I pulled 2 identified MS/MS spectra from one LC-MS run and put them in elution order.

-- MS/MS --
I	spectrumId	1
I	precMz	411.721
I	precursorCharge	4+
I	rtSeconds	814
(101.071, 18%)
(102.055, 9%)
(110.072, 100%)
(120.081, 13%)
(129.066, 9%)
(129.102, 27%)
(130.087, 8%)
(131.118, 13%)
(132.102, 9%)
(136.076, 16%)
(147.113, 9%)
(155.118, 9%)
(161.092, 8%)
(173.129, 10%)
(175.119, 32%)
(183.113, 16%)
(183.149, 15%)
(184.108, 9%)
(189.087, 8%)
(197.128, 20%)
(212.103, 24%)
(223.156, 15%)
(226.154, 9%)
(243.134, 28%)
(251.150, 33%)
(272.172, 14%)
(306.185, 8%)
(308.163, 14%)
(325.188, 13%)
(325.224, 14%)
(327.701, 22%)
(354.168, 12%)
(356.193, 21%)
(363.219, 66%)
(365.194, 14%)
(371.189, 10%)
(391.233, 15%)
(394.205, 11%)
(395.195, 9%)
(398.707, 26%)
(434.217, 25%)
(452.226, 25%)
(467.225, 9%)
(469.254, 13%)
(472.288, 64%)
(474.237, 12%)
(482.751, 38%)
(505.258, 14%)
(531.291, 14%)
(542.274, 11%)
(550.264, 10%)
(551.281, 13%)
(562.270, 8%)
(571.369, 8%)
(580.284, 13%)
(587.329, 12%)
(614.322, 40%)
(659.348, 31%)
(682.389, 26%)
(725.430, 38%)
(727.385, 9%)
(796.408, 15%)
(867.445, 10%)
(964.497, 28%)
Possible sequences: {"LQTSLHPAHQDRLQ": "90%"}
Fragment matches: imm H 110.072, y(8)^2 482.751, y(5) 659.348, y(8) 964.497, y(2)-17 243.134, y(6)^2 398.707, PAHQ internal 434.217, imm Q 101.071, y(6) 796.408, y(4) 531.291, y(9)^2 551.281, b(3)-18 325.188, y(8)-17^2 474.237, y(9)-18^2 542.274, y(7) 867.445, y(1)-18 129.066

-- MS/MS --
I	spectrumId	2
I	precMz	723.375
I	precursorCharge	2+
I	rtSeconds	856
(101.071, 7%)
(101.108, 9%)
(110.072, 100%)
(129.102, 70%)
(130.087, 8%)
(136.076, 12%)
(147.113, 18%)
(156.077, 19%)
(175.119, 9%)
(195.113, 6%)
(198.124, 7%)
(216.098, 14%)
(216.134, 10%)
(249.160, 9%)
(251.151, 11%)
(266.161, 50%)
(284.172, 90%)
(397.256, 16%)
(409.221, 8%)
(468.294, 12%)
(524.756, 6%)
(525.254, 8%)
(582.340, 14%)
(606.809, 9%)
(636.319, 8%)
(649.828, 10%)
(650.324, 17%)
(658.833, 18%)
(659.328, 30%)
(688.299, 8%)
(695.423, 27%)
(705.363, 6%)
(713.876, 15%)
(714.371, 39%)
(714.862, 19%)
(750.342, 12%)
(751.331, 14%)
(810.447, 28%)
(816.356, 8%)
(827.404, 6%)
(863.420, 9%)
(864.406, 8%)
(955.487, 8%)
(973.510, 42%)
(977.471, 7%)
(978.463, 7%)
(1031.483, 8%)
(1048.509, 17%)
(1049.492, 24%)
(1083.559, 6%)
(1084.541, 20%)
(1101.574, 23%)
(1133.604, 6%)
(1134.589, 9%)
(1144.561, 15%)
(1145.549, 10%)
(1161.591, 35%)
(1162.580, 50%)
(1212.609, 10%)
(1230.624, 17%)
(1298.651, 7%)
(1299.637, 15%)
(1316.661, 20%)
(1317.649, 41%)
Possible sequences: {"KSQ(deam)QYDLNALHK": "98%"}
Fragment matches: imm H 110.072, y(2) 284.172, y(1)-18 129.102, b(10) 1162.580, y(2)-18 266.161, y(8) 973.510, y(11) 1317.649, precursor-18^2 714.371, y(11)^2 659.328, y(7) 810.447, y(6) 695.423, b(9) 1049.492, y(9) 1101.574, y(9)-17 1084.541, precursor-17^2 714.862, y(1) 147.113, y(10) 1230.624, b(11)^2 650.324, y(3) 397.256, b(10)-18 1144.561, b(11) 1299.637, b(6) 751.331, y(5) 582.340, y(4) 468.294, imm Y 136.076, LH internal 251.151, b(10)-17 1145.549, y(10)-18 1212.609, b(2) 216.134, y(10)-18^2 606.809, a(1) 101.108, a(10) 1134.589, y(8)-18 955.487, b(9)-18 1031.483, y(1)-17 130.087, b(9)^2 525.254, b(7) 864.406, b(8) 978.463, b(2)-18 198.124, imm Q 101.071, y(9)-18 1083.559

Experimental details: The sample was prepared from Homo sapiens. Hypotonic sperm lysis, reduction/alkylation, HCl acid extraction and TCA precipitation of protamines; SDS-PAGE protamine 1/2 bands digested with trypsin, chymotrypsin or elastase; nanoLC C18 30 min gradient, Orbitrap Fusion Lumos data-dependent MS/MS. Recorded for this sample: material: sperm; extract: acid-extracted protamines, gel bands of protamine 1 and 2. Proteins were digested with trypsin. Instrument of acquisition: Orbitrap Fusion Lumos.